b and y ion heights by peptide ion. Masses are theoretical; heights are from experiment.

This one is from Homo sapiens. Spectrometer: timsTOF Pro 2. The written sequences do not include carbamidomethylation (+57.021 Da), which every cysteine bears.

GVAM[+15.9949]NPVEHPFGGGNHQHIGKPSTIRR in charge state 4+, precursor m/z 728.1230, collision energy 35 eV
(228.134,59) b3 / (457.780,36) y8^2+ /
(514.322,77) y9^2+ / (582.852,47) y10^2+ /
(626.793,49) b12^2+ / (646.881,77) y11^2+ /
(729.437,37) y6 / (857.964,53) y16^2+ /
(914.553,100) y8 / (980.025,37) y18^2+ /
(1139.550,46) b22^2+ / (1268.157,22) y23^2+

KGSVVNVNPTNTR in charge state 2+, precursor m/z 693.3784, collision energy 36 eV
(372.224,77) b4 / (390.210,30) y3 /
(471.293,67) b5 / (491.257,36) y4 /
(588.310,71) y5 / (684.404,87) b7 /
(702.353,100) y6 / (801.421,54) y7 /
(915.464,77) y8 / (1014.533,99) y9 /
(1113.601,31) y10 / (1200.633,17) y11 /
(1257.655,14) y12

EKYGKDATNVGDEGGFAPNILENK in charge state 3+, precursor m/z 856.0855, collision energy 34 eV
(261.156,41) y2 / (390.198,20) y3 /
(414.235,15) y7^2+ / (449.753,57) y8^2+ /
(503.282,47) y4 / (551.798,31) y10^2+ /
(553.777,25) b10^2+ / (582.288,48) b11^2+ /
(606.325,45) b5 / (639.802,100) b12^2+ /
(644.830,29) y12^2+ / (704.323,33) b13^2+ /
(732.834,38) b14^2+ / (761.344,10) b15^2+ /
(780.389,19) y15^2+ / (827.462,63) y7 /
(834.879,32) b16^2+ / (837.410,18) y16^2+ /
(870.397,27) b17^2+ / (893.436,8) b8 /
(898.499,40) y8 / (980.966,31) y19^2+ /
(1007.479,30) b9 / (1032.487,37) b20^2+ /
(1045.568,45) y9 / (1073.524,14) y21^2+ /
(1089.029,16) b21^2+ / (1102.589,42) y10 /
(1106.548,20) b10 / (1155.056,7) y22^2+ /
(1159.611,45) y11 / (1163.569,20) b11 /
(1210.572,7) b23^2+ / (1288.653,20) y12 /
(1460.702,28) y14 / (1668.750,7) b16

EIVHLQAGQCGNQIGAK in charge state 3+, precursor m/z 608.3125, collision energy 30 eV
(218.150,5) y2 / (240.134,2) b4^2+ /
(243.134,6) b2 / (275.171,23) y3 /
(342.202,2) b3 / (344.193,3) y7^2+ /
(360.706,3) b6^2+ / (388.255,39) y4 /
(396.224,6) b7^2+ / (424.208,26) y8^2+ /
(424.735,7) b8^2+ / (479.261,32) b4 /
(488.237,6) y9^2+ / (488.764,7) b9^2+ /
(516.314,16) y5 / (516.748,2) y10^2+ /
(552.267,5) y11^2+ / (568.779,5) b10^2+ /
(592.345,36) b5 / (597.290,1) b11^2+ /
(630.357,25) y6 / (654.312,10) b12^2+ /
(672.838,2) y13^2+ / (687.378,100) y7 /
(718.341,9) b13^2+ / (720.404,20) b6 /
(741.368,5) y14^2+ / (774.883,2) b14^2+ /
(790.902,4) y15^2+ / (791.441,17) b7 /
(803.394,3) b15^2+ / (838.912,1) b16^2+ /
(847.409,51) y8 / (847.444,7) y16^2+ /
(848.462,17) b8 / (975.468,10) y9 /
(976.521,19) b9 / (1032.489,8) y10 /
(1103.526,3) y11 / (1136.552,5) b10 /
(1193.573,3) b11 / (1231.585,2) y12 /
(1307.616,2) b12 / (1344.669,3) y13 /
(1435.675,1) b13

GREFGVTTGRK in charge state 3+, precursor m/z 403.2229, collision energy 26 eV
(303.214,45) y2 / (343.172,33) b3 /
(360.235,21) y3 / (461.283,84) y4 /
(531.278,26) b10^2+ / (547.262,79) b5 /
(562.331,100) y5 / (646.331,93) b6 /
(661.399,35) y6

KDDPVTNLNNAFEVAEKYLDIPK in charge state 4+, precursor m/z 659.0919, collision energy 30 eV
(244.166,54) y2 / (456.209,95) b4 /
(472.277,46) y4 / (555.277,58) b5 /
(556.273,66) b10^2+ / (588.337,17) y10^2+ /
(591.791,97) b11^2+ / (656.325,44) b6 /
(726.393,42) y12^2+ / (748.424,37) y6 /
(761.911,58) y13^2+ / (770.368,69) b7 /
(932.496,100) y16^2+ / (1005.562,76) y8 /
(1076.599,41) y9 / (1111.538,17) b10 /
(1175.667,39) y10

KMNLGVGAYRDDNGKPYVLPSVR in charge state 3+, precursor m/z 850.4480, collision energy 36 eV
(374.186,42) b3 / (458.272,72) y4 /
(465.774,47) y8^2+ / (487.270,30) b4 /
(571.356,100) y5 / (603.308,43) b11^2+ /
(615.354,27) y11^2+ / (643.360,28) b6 /
(660.822,79) b12^2+ / (670.425,12) y6 /
(700.381,24) b7 / (808.431,21) y14^2+ /
(810.402,56) b15^2+ / (833.488,25) y7 /
(889.963,61) y15^2+ / (925.481,20) y16^2+ /
(930.541,37) y8 / (934.482,47) b9 /
(953.992,45) y17^2+ / (1003.526,11) y18^2+ /
(1032.037,14) y19^2+ / (1046.536,69) b19^2+ /
(1088.579,39) y20^2+ / (1090.583,84) b10 /
(1145.601,25) y21^2+ / (1188.112,42) b22^2+ /
(1205.609,28) b11 / (1211.121,21) y22^2+ /
(1229.700,23) y11 / (1320.636,10) b12 /
(1344.727,10) y12 / (1491.701,11) b14 /
(1619.796,11) b15

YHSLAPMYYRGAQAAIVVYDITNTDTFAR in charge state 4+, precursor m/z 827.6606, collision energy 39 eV
(301.130,28) b2 / (388.162,60) b3 /
(393.224,60) y3 / (463.222,42) y8^2+ /
(482.223,17) b8^2+ / (494.272,44) y4 /
(501.246,36) b4 / (572.283,100) b5 /
(577.278,25) y10^2+ / (609.299,29) y5 /
(641.805,11) b10^2+ / (669.336,24) b6 /
(705.835,44) b12^2+ / (710.347,51) y6 /
(769.864,35) b13^2+ / (805.383,52) b14^2+ /
(824.390,53) y7 / (840.901,66) b15^2+ /
(897.443,51) b16^2+ / (925.437,47) y8 /
(946.977,28) b17^2+ / (949.486,8) y17^2+ /
(963.439,21) b8 / (996.512,26) b18^2+ /
(1038.521,13) y9 / (1135.557,19) b20^2+ /
(1153.548,18) y10 / (1299.644,6) b23^2+ /
(1316.612,7) y11 / (1415.680,7) y12 /
(1514.749,34) y13

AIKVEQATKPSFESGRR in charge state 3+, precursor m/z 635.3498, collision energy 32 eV
(412.292,18) b4 / (468.238,56) y8^2+ /
(475.274,33) y4 / (532.286,37) y9^2+ /
(541.334,8) b5 / (582.810,21) y10^2+ /
(604.316,15) y5 / (618.328,46) y11^2+ /
(669.393,28) b6 / (682.357,54) y12^2+ /
(740.430,15) b7 / (746.879,42) y13^2+ /
(787.415,15) b15^2+ / (796.413,100) y14^2+ /
(860.460,28) y15^2+ / (935.469,46) y8 /
(969.573,14) b9

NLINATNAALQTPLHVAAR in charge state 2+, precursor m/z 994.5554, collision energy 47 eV
(317.193,32) y3 / (341.218,50) b3 /
(416.262,53) y4 / (455.261,75) b4 /
(526.298,31) b5 / (553.320,57) y5 /
(741.389,37) b7 / (763.457,64) y7 /
(812.426,23) b8 / (864.505,85) y8 /
(883.463,10) b9 / (992.564,61) y9 /
(996.547,41) b10 / (1105.648,29) y10 /
(1176.685,43) y11 / (1225.654,35) b12 /
(1247.722,12) y12 / (1361.765,63) y13 /
(1462.812,65) y14 / (1533.850,100) y15 /
(1647.893,20) y16

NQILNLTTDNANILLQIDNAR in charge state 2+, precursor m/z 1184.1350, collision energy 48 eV
(243.109,35) b2 / (246.156,21) y2 /
(356.193,52) b3 / (360.199,32) y3 /
(469.277,98) b4 / (475.226,56) y4 /
(583.320,35) b5 / (588.310,92) y5 /
(696.404,70) b6 / (716.369,100) y6 /
(797.452,15) b7 / (829.453,36) y7 /
(898.499,4) b8 / (942.537,51) y8 /
(1013.526,15) b9 / (1055.621,8) y9 /
(1127.569,15) b10 / (1169.664,19) y10 /
(1198.606,17) b11 / (1240.701,9) y11 /
(1312.649,9) b12 / (1354.744,24) y12 /
(1425.733,20) b13 / (1469.771,21) y13 /
(1538.817,8) b14 / (1570.818,22) y14 /
(1651.901,12) b15 / (1671.866,28) y15

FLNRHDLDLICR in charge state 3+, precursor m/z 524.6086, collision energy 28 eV
(334.685,25) b5^2+ / (335.150,31) y2 /
(375.203,14) b3 / (392.198,19) b6^2+ /
(395.218,22) y6^2+ / (448.234,39) y3 /
(448.741,20) b7^2+ / (506.254,44) b8^2+ /
(521.261,17) y8^2+ / (531.304,21) b4 /
(561.318,83) y4 / (562.796,13) b9^2+ /
(599.311,13) y9^2+ / (656.333,100) y10^2+ /
(668.363,16) b5 / (676.345,94) y5 /
(712.875,32) y11^2+ / (783.390,16) b6 /
(789.429,29) y6 / (904.456,23) y7 /
(1011.501,6) b8 / (1041.515,12) y8 /
(1124.585,9) b9

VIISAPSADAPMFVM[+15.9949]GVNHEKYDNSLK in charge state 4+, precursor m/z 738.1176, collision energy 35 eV
(213.160,30) b2 / (260.197,5) y2 /
(326.244,25) b3 / (347.229,74) y3 /
(413.276,38) b4 / (461.272,42) y4 /
(484.313,24) b5 / (567.283,77) y9^2+ /
(576.299,20) y5 / (581.366,45) b6 /
(624.304,100) y10^2+ / (668.398,26) b7 /
(702.349,42) y12^2+ / (739.362,40) y6 /
(739.435,12) b8 / (775.867,42) y13^2+ /
(825.401,27) y14^2+ / (854.462,19) b9 /
(867.457,42) y7 / (898.935,75) y15^2+ /
(925.499,17) b10 / (964.456,55) y16^2+ /
(996.500,23) y8 / (1012.982,33) y17^2+ /
(1048.501,11) y18^2+ / (1106.014,31) y19^2+ /
(1133.559,12) y9 / (1141.533,37) y20^2+ /
(1153.592,19) b12 / (1185.049,25) y21^2+ /
(1233.575,37) y22^2+ / (1247.601,26) y10 /
(1312.610,21) y24^2+ / (1403.691,23) y12 /
(1649.795,20) y14

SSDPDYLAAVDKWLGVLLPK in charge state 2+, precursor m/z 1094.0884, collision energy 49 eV
(470.334,55) y4 / (502.178,100) b5 /
(626.424,81) y6 / (665.241,49) b6 /
(739.508,32) y7 / (778.325,18) b7 /
(920.400,15) b9 / (925.587,12) y8 /
(1168.709,16) y10 / (1409.851,12) y13